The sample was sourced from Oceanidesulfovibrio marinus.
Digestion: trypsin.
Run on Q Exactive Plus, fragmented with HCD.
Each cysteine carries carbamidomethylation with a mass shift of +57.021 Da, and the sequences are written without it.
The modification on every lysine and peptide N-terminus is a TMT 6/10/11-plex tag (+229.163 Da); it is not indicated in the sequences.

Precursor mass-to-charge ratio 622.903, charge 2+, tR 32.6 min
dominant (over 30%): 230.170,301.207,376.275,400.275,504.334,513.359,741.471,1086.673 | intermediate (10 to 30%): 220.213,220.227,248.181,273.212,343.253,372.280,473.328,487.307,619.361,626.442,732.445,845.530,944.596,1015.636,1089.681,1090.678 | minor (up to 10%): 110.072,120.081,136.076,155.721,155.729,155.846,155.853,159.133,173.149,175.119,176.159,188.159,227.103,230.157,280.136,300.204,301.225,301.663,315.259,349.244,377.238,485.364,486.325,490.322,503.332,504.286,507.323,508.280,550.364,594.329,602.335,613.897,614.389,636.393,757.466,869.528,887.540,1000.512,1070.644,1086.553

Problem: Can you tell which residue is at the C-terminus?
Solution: Lysine, K.

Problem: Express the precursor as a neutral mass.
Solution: (m/z − 1.00728) × 2 = 1243.791 Da.

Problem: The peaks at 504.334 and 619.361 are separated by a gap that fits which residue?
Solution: Spacing 115.027 -> aspartate (D), residue mass 115.027.

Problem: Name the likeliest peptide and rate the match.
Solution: AVLLDQK [confident, 99%]

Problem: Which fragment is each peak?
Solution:
376.275	y1
504.334	y2
619.361	y3
732.445	y4
845.530	y5
944.596	y6
301.207	b1
400.275	b2
513.359	b3
626.442	b4
741.471	b5
869.528	b6
486.325	y2-H2O
487.307	y2-NH3
602.335	y3-NH3
273.212	a1
372.280	a2
485.364	a3
613.897	precursor-H2O^2
614.389	precursor-NH3^2
230.170	whole tag

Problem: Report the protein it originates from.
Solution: Formamidopyrimidine-DNA glycosylase (mutM, A0ABX6NKI1), residues 162 to 168.

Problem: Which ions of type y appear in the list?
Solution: y1, y2, y3, y4, y5 and y6.